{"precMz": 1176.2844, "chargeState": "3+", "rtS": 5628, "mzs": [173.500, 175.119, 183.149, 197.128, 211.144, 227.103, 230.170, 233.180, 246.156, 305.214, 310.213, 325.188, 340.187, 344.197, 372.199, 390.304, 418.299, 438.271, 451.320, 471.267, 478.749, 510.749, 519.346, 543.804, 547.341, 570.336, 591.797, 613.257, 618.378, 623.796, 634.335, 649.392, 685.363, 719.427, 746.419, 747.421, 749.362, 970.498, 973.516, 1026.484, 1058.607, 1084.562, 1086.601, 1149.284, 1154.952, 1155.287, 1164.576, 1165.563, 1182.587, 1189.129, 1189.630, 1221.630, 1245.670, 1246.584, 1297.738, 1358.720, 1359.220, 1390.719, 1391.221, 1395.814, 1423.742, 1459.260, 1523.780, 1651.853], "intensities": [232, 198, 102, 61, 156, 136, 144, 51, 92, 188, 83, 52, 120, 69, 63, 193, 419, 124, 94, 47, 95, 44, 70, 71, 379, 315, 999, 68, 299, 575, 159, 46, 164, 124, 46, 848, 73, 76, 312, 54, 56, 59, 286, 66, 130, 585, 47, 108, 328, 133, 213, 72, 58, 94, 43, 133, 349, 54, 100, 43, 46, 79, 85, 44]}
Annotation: 175.119 [y1 +R], 246.156 [y2 +A], 634.335 [y6], 749.362 [y7 +D], 510.749 [y9^2 +RD], 1246.584 [y11 +PE], 623.796 [y11^2], 1390.719 [y25^2], 970.498 [y26^3 +E], 418.299 [b1 +(tmtpro)-L], 547.341 [b2 +E], 618.378 [b3 +A], 747.421 [b4 +E], 973.516 [b6 +PE], 1086.601 [b7 +L], 1395.814 [b10 +PLV], 471.267 [y5-CH4SO], 570.336 [y6-CH4SO], 685.363 [y7-CH4SO], 478.749 [y9-CH4SO^2], 1182.587 [y11-CH4SO], 591.797 [y11-CH4SO^2], 1358.720 [y25-CH4SO^2], 390.304 [a1], 519.346 [a2], 719.427 [a4], 1058.607 [a7], 1154.952 [precursor-CH4SO^3], 310.213 [int PLV], 325.188 [int VQP], 340.187 [int PEL], 344.197 [int PVF], 438.271 [int PLVQ], 613.257 [int PERDD], 649.392 [int PELPLV], 305.214 [tag ion], 1359.220 [y25-CH4SO^2+i], 1391.221 [y25^2+i]
ID: (tmtpro)-LEAEPELPLVQPVFVTVDPERDDVAAM(ox)AR - highly likely
Theoretical neutral mass: 3525.8350 Da; Share of listed intensity explained: 73%; Backbone bonds with an ion: 13 of 28; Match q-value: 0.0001; Neutral mass: 3525.831 Da

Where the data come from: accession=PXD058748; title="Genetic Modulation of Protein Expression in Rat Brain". Sampled organism(s): Rattus norvegicus. Whole brain lysed in urea, Lys-C and trypsin digestion, 11-plex or 16-plex TMT labelling, offline basic reversed-phase fractionation, acidic LC-MS/MS on Orbitrap Fusion. Sample details: material: whole brain. Digestion of the proteins employed trypsin. Fragmentation was carried out by HCD, with Orbitrap Fusion as the instrument.